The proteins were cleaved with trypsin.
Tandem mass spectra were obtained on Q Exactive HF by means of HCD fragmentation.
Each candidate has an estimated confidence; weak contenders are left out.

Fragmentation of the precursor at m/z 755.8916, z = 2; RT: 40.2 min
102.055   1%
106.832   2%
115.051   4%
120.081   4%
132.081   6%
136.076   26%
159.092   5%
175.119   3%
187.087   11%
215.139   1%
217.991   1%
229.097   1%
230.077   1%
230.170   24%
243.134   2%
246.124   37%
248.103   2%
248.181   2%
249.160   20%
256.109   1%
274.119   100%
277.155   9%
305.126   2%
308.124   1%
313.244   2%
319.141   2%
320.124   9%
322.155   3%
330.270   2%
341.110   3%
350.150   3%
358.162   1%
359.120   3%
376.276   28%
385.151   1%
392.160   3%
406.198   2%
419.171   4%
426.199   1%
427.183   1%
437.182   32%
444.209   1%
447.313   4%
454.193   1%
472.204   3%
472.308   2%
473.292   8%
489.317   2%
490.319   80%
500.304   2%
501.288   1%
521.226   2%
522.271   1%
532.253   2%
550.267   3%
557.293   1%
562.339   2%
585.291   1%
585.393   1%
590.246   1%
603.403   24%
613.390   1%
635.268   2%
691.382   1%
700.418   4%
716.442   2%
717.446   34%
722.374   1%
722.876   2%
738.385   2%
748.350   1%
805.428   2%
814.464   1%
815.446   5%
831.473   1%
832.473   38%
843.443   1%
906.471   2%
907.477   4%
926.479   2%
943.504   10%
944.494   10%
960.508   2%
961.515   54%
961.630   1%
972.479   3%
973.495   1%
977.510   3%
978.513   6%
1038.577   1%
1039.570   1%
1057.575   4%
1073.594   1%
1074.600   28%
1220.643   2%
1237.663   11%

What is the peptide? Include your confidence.
SWYIEDNINK(+229.16)
Certainty: 99%
Runners-up: nothing close

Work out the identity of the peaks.
102.055: imm. E, 136.076: imm. Y, 159.092: imm. W, 215.139: int(IE-CO), 230.077: int(DN), 230.170: tag ion, 243.134: int(IE), 246.124: a2+, 249.160: int(YI-CO), 256.109: b2-H2O+, 274.119: b2+, 277.155: int(YI), 322.155: int(WY-CO), 341.110: int(EDN-H2O), 350.150: int(WY), 358.162: int(IED), 359.120: int(EDN), 376.276: y1+, 406.198: int(YIE), 419.171: b3-H2O+, 437.182: b3+, 472.204: int(IEDN), 472.308: y2-H2O+, 473.292: y2-NH3+, 490.319: y2+, 521.226: int(YIED), 522.271: a4+, 532.253: b4-H2O+, 550.267: b4+, 585.393: y3-H2O+, 603.403: y3+, 700.418: y4-NH3+, 717.446: y4+, 814.464: y5-H2O+, 815.446: y5-NH3+, 832.473: y5+, 943.504: y6-H2O+, 944.494: y6-NH3+, 961.515: y6+, 1057.575: y7-NH3+, 1074.600: y7+, 1220.643: y8-NH3+, 1237.663: y8+